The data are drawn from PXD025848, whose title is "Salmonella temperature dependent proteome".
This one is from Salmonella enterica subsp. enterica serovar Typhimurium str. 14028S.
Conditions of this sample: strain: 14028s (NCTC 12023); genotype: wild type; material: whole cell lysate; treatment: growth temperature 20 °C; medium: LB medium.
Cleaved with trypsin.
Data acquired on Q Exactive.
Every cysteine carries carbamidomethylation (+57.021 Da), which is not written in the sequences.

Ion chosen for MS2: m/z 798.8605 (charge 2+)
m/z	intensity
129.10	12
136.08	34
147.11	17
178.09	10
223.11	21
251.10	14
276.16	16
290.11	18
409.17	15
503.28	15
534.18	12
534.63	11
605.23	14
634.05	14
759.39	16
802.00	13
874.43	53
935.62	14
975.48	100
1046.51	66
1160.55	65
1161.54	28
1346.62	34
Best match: YSGENATDQQNLEK (confidence 0.99)
Mods: none | Mass error: +0.1 ppm | Bond coverage: 9 of 13 | Stretches of unproven order: Y1-S2, G3-E4, N11-L12
Identified fragments: 147.11: y1 | 276.16: y2 | 503.28: y4 | 759.39: y6 | 874.43: y7 | 975.48: y8 | 1046.51: y9 | 1160.55: y10 | 1346.62: y12 | 251.10: b2 | 129.10: y1-H2O | 290.11: b3-H2O | 534.18: b5-NH3 | 605.23: b6-NH3 | 223.11: a2 | 136.08: imm. Y